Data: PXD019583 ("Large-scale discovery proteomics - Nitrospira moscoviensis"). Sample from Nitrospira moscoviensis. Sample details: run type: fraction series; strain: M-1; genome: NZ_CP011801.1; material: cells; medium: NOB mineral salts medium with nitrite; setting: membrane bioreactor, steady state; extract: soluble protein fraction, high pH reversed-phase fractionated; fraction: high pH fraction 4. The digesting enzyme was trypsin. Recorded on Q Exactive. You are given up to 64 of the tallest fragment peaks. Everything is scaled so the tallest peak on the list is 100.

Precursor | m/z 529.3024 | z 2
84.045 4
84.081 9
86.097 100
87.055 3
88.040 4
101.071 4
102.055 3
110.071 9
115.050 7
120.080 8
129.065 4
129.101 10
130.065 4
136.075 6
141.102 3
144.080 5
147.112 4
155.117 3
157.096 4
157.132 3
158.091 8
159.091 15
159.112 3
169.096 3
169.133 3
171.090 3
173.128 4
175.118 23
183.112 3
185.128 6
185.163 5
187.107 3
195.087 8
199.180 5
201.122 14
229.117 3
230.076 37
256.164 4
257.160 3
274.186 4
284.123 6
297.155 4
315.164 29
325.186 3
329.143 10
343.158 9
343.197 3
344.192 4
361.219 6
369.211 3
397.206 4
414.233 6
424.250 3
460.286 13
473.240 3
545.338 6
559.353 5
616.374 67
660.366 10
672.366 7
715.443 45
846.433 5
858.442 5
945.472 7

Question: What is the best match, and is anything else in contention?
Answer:
1. GGDIVGVVSVR [0.99]

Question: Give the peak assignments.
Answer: 86.097 [immonium L/I] | 87.055 [a2] | 88.040 [immonium D] | 115.050 [b2] | 129.101 [int. VG-CO] | 157.096 [int. VG] | 158.091 [y1-NH3] | 159.112 [int. VS-CO] | 169.096 [int. VS-H2O] | 175.118 [y1] | 187.107 [int. VS] | 201.122 [int. DI-CO] | 229.117 [int. DI] | 230.076 [b3] | 256.164 [int. VGV] | 257.160 [y2-NH3] | 274.186 [y2] | 315.164 [a4] | 343.158 [b4] | 343.197 [int. GVVS] | 344.192 [y3-NH3] | 361.219 [y3] | 460.286 [y4] | 559.353 [y5] | 616.374 [y6] | 715.443 [y7]

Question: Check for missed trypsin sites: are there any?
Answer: None were missed.